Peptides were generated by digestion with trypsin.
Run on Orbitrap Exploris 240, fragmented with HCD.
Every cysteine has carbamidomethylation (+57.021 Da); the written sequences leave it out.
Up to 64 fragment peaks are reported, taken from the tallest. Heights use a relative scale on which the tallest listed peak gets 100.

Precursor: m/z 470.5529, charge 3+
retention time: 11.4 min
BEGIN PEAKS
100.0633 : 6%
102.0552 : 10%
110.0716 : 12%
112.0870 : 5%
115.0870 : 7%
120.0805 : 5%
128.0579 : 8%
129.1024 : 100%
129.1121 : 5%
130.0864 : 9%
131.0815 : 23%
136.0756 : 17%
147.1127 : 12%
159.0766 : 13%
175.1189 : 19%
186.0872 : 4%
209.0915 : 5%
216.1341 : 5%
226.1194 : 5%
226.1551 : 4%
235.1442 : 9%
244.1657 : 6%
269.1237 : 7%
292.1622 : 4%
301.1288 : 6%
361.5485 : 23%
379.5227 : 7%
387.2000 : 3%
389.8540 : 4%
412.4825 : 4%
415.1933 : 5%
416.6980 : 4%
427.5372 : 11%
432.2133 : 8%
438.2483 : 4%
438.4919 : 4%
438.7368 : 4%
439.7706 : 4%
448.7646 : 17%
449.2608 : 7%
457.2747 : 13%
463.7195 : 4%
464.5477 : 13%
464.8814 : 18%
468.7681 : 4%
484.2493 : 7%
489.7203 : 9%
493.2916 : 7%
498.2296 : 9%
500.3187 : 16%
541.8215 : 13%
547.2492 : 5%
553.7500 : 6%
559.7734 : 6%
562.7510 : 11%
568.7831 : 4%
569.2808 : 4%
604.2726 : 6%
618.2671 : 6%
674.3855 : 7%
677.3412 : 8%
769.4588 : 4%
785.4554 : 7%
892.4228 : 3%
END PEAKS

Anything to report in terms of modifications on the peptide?
No reportable modification.

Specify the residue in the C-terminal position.
Arginine, R.

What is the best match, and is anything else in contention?
  EREYERDQER - very high, 99%

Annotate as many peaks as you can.
  102.0552 a1
  112.0870 R-NH3 immonium
  129.1121 R immonium
  136.0756 Y immonium
  175.1189 y1
  269.1237 b2-NH3
  387.2000 a3
  415.1933 b3
  416.6980 y6++
  427.5372 y9+++
  464.5477 prec-H2O+++
  464.8814 prec-H2O+++ isotope
  489.7203 b7++
  498.2296 y7++
  547.2492 y4
  553.7500 b8++
  562.7510 y8++
  618.2671 b9++